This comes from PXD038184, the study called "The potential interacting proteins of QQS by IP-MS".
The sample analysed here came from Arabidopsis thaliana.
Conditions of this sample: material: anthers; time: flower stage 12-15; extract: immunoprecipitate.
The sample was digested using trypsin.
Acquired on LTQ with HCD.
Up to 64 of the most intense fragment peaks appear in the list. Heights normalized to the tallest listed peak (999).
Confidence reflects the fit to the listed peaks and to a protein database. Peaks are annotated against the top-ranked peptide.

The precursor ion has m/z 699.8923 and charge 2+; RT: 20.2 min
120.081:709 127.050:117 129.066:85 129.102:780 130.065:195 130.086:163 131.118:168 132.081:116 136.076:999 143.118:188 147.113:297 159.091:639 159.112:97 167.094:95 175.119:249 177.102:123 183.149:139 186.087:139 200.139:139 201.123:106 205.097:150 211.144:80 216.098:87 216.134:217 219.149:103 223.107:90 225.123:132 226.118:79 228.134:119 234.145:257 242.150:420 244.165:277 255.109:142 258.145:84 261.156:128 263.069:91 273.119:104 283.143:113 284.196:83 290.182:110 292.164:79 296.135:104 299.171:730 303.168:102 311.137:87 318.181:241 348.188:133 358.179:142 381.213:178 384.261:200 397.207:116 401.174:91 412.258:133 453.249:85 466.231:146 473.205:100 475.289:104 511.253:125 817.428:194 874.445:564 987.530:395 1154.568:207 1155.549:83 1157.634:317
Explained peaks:
y1	147.113
y4	475.289
y7	817.428
y8	874.445
y9	987.530
y11	1157.634
b2	242.150
b3	299.171
b4	412.258
y1-18	129.102
y1-17	130.086
y2-17	258.145
b2-17	225.123
a4	384.261
internal GII	284.196
Interpretation: IQGIIGPC[+71.0371]ASLQK
Match confidence: 70%
Alternatives: other, 30%
Neutral mass: 1397.770 Da